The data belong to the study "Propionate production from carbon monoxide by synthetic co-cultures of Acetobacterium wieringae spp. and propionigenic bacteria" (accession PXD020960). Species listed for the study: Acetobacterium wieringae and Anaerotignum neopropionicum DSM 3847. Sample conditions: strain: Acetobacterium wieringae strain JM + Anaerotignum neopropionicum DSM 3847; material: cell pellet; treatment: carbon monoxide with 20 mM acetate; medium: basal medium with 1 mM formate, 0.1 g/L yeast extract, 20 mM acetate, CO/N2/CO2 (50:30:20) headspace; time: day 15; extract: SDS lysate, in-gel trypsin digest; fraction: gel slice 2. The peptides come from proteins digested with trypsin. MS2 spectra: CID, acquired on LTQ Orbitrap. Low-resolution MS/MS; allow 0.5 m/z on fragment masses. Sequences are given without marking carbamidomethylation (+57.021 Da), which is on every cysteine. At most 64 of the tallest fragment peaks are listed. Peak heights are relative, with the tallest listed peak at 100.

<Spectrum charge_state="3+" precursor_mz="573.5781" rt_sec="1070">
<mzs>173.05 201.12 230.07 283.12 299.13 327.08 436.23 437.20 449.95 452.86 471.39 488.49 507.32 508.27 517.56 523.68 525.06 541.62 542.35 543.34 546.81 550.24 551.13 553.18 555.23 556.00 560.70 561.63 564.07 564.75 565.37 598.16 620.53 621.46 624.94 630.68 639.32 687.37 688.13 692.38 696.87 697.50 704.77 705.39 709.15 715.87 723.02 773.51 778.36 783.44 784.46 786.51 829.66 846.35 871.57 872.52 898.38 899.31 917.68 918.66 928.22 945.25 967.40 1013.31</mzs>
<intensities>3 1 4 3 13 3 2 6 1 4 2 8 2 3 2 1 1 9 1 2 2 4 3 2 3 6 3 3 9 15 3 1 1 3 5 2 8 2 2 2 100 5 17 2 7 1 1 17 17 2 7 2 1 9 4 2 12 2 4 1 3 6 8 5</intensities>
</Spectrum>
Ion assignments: [(452.86, "y7++"), (639.32, "y10++"), (696.87, "y11++"), (778.36, "y12++"), (327.08, "b2"), (553.18, "b4-H2O"), (1013.31, "b8-H2O"), (564.75, "b9-H2O++"), (299.13, "a2")]
Leading candidate: YYDEDESEDERLR
Conf.: high, 99%
Formula: C71H103N19O31 | Calculated monoisotopic mass: 1717.7067 Da | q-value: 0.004 | Organism: Acetobacterium wieringae | Residues the ladder does not order: E4-E6, S7-R13